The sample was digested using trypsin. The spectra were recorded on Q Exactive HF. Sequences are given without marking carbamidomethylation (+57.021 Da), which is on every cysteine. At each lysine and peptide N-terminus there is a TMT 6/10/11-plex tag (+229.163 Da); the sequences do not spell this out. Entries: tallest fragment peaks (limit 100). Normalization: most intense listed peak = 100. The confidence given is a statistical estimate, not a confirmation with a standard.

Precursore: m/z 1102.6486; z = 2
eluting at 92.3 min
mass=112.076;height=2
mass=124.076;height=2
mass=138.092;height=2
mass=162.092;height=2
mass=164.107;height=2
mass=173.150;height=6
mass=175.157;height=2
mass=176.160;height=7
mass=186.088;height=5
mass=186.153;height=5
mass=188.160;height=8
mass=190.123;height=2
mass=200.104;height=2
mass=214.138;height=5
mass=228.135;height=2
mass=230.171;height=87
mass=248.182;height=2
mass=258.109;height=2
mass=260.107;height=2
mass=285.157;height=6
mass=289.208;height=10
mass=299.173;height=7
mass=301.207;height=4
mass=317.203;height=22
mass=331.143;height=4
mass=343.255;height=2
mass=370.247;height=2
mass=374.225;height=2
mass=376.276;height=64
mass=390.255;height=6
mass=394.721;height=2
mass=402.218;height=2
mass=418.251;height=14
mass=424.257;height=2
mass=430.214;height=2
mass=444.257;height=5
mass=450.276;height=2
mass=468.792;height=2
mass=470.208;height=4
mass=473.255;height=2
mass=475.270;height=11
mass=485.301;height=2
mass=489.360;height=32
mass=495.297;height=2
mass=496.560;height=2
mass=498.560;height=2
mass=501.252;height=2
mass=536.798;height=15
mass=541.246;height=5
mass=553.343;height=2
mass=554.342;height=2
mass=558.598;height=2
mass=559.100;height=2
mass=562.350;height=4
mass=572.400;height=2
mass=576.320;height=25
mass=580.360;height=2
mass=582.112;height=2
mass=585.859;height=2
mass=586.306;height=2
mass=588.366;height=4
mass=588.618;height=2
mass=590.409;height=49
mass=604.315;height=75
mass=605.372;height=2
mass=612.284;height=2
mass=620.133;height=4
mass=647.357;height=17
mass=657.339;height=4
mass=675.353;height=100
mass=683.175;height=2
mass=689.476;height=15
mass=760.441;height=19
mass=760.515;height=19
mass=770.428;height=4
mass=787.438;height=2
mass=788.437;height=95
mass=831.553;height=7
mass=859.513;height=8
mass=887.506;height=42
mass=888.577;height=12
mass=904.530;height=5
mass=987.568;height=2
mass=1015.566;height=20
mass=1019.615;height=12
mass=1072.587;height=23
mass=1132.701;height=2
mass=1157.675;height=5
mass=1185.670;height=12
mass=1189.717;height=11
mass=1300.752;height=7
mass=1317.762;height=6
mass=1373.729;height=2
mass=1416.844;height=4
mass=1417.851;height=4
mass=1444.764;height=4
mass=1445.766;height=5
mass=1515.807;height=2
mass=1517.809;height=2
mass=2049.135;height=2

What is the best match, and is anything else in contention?
  STGEALVQGLMGAAVTLK: confident

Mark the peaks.
186.088 (internal QG), 200.104 (internal GAA), 228.135 (internal VQ), 230.171 (whole tag), 258.109 (internal GEA), 260.107 (internal MGA), 285.157 (internal VQG), 289.208 (a1), 299.173 (internal QGL), 317.203 (b1), 331.143 (internal MGAA), 376.276 (y1), 390.255 (a2), 418.251 (b2), 430.214 (internal QGLM), 475.270 (b3), 489.360 (y2), 572.400 (y3-H2O), 576.320 (a4), 586.306 (b4-H2O), 590.409 (y3), 604.315 (b4), 647.357 (a5), 657.339 (b5-H2O), 675.353 (b5), 689.476 (y4), 760.441 (a6), 760.515 (y5), 770.428 (b6-H2O), 788.437 (b6), 831.553 (y6), 859.513 (a7), 887.506 (b7), 888.577 (y7), 987.568 (a8), 1015.566 (b8), 1019.615 (y8), 1072.587 (b9), 1132.701 (y9), 1157.675 (a10), 1185.670 (b10), 1189.717 (y10), 1300.752 (y11-NH3), 1373.729 (b12), 1416.844 (y12), 1417.851 (y12 iso1), 1444.764 (b13), 1445.766 (b13 iso1), 1515.807 (b14)

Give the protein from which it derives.
Ubiquinone biosynthesis protein COQ9, mitochondrial (Coq9, Q8K1Z0), residues 287 to 304.

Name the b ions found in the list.
b1, b2, b3, b4, b5, b6, b7, b8, b9, b10, b12, b13 and b14.